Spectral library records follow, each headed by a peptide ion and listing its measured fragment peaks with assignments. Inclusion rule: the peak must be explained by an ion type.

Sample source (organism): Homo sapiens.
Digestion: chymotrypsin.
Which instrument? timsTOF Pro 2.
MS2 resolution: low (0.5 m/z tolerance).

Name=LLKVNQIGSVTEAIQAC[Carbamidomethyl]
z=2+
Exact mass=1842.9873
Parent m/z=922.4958
#mass/charge  Rel. Int.  ion
250.1  19  y2
355.3  16  b3
360.2  30  y3-H2O
378.2  100  y3
379.2  21  y3 13C
454.4  23  b4
491.3  21  y4
562.3  18  y5
568.4  13  b5
691.3  27  y6
696.5  35  b6
697.5  11  b6 13C
792.4  10  y7
798.0  37  b15++
809.5  47  b7
810.5  26  b7 13C
833.5  77  b16++
866.5  14  b8
891.4  11  y8
953.6  13  b9
1035.5  17  y10
1052.6  25  b10
1053.6  16  b10 13C
Assignment confidence: confident, 99%